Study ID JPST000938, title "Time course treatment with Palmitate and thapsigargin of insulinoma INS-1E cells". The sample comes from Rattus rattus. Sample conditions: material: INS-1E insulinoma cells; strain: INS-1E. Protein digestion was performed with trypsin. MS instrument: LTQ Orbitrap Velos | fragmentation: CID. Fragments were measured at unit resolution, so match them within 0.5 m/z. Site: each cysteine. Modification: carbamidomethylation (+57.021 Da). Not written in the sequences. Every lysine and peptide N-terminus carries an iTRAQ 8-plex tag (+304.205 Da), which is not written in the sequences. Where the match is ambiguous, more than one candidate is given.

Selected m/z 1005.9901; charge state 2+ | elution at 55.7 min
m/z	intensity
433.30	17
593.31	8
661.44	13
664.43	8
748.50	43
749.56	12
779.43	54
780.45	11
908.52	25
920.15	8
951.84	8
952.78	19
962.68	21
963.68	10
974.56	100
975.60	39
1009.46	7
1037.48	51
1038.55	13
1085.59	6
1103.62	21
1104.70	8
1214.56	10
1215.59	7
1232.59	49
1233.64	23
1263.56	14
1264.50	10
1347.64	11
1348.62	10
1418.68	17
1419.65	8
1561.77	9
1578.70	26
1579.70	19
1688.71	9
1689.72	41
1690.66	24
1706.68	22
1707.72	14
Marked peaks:
- y5+, 661.44
- y6+, 748.50
- y8+, 974.56
- y9+, 1103.62
- y10+, 1232.59
- y11+, 1347.64
- y12+, 1418.68
- y13+, 1578.70
- b1+, 433.30
- b2+, 593.31
- b3+, 664.43
- b4+, 779.43
- b5+, 908.52
- b6+, 1037.48
- b8+, 1263.56
- y9-H2O+, 1085.59
- y10-H2O+, 1214.56
- y13-NH3+, 1561.77
- a6+, 1009.46
- y6+ 13C, 749.56
- b4+ 13C, 780.45
- y8+ 13C, 975.60
- b6+ 13C, 1038.55
- y9+ 13C, 1104.70
- y10+ 13C, 1233.64
- b8+ 13C, 1264.50
- y11+ 13C, 1348.62
- y13+ 13C, 1579.70
Ranked matches:
#1 QCADEEPESPLLYR (confidence 99%)
PTMs: only the fixed ones | Calculated mass: 2009.9671 Da | Precursor error: -0.7 ppm | Matched intensity: 77% | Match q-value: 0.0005 | Measured neutral mass: 2009.966 Da